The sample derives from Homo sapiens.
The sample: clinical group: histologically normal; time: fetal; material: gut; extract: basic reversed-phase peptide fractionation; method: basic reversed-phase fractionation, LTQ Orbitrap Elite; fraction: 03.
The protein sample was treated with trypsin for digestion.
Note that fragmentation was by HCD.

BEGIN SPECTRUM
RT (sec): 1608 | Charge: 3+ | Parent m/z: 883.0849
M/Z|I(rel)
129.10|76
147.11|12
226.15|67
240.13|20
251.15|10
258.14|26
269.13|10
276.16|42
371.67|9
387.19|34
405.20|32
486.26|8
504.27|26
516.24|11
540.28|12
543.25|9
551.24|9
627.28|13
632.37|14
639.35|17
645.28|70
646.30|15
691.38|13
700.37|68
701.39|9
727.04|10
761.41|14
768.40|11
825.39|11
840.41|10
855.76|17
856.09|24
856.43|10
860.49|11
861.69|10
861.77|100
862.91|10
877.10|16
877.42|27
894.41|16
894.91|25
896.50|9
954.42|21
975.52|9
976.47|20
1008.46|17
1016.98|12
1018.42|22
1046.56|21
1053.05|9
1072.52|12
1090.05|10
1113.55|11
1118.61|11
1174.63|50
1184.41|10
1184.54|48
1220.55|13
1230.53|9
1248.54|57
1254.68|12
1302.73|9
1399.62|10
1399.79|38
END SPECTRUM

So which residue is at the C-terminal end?
It is lysine (K).

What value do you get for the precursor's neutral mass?
Applying (m/z − 1.00728) × 3 yields 2646.233 Da.

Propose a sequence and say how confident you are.
- ERTEEPM[+15.9949]ETEPKGAADVEKVEEK, firm, 99%

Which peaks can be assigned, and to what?
| m/z | ion |
|---|---|
| 129.10 | y1-H2O |
| 147.11 | y1 |
| 258.14 | y2-H2O |
| 269.13 | b2-NH3 |
| 276.16 | y2 |
| 371.67 | b6(2+) |
| 387.19 | y3-H2O |
| 405.20 | y3 |
| 486.26 | y4-H2O |
| 504.27 | y4 |
| 516.24 | b4 |
| 540.28 | PKGAAD internal |
| 551.24 | b9-H2O(2+) |
| 627.28 | b5-H2O |
| 632.37 | y5 |
| 645.28 | b5 |
| 691.38 | y13-H2O(2+) |
| 700.37 | y13(2+) |
| 761.41 | y6 |
| 877.10 | parent-H2O(3+) |
| 877.42 | parent-NH3(3+) |
| 894.41 | b16(2+) |
| 894.91 | b16(2+) isotope |
| 954.42 | b8-CH4SO |
| 975.52 | y8 |
| 1008.46 | b18(2+) |
| 1018.42 | b8 |

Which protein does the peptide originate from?
Chromodomain-helicase-DNA-binding protein 4 (CHD4, Q14839), residues 1625 to 1647.

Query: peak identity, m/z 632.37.
The peak at m/z 632.37 is the ion y5, which here means the last 5 residues (KVEEK), charge 1+.

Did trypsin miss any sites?
The peptide has 3, after R2, K12 and K19.

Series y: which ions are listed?
y1, y2, y3, y4, y5, y6, y8 and y13.